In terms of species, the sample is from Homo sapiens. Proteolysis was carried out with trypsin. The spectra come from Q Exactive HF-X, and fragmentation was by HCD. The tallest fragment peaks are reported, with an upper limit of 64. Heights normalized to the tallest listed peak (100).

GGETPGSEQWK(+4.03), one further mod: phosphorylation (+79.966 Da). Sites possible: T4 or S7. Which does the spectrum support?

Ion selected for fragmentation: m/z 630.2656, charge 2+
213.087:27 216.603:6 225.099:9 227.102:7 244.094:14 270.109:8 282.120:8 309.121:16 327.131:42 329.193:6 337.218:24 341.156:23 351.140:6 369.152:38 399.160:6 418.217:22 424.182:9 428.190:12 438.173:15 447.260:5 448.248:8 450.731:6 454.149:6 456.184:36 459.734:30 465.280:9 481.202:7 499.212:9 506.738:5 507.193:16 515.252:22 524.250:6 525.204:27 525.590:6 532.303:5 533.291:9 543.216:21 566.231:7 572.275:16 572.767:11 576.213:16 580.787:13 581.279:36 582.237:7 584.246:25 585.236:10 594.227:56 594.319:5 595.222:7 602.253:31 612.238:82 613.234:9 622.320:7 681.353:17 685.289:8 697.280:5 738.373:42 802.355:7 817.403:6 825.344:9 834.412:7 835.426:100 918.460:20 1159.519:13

The modification sits at T4, so the peptide is GGET(+79.97)PGSEQWK(+4.03). Ion(s) y_7^2+ at 418.217, y_6 at 738.373 and y_7 at 835.426: match for T4, no match for S7.

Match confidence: 99%
Marked peaks: 337.218 = y_2, 465.280 = y_3, 594.319 = y_4, 681.353 = y_5, 738.373 = y_6, 835.426 = y_7, 418.217 = y_7^2+, 244.094 = b_3, 448.248 = y_3-17, 918.460 = y_8-98, 459.734 = y_8-98^2+, 327.131 = b_4-98, 424.182 = b_5-98, 481.202 = b_6-98, 697.280 = b_8-98, 825.344 = b_9-98, 581.279 = prec-98^2+, 499.212 = internal-PGSEQ